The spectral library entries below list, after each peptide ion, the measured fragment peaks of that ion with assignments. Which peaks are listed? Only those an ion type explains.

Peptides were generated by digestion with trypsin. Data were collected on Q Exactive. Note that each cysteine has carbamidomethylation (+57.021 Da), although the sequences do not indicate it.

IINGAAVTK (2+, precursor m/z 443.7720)
129.066 1 internal GA
129.103 15 y1-H2O
130.087 8 y1-NH3
143.118 2 internal AV-CO
147.113 14 y1
171.113 2 internal AV
172.072 14 internal NG
199.181 100 a2
200.104 10 internal GAA
200.139 2 internal IN-CO
201.123 3 y4-NH3 2+
227.176 12 b2
228.134 2 internal IN
230.150 7 y2-H2O
243.109 47 internal NGA
248.161 34 y2
285.157 2 internal ING
299.173 3 internal GAAV
314.147 60 internal NGAA
329.215 2 y3-H2O
347.229 19 y3
400.259 2 y4-H2O
418.267 16 y4
489.303 4 y5
546.326 19 y6
642.356 3 y7-H2O
643.341 11 y7-NH3
660.367 75 y7
756.426 2 y8-NH3
773.455 16 y8
P(correct): 99%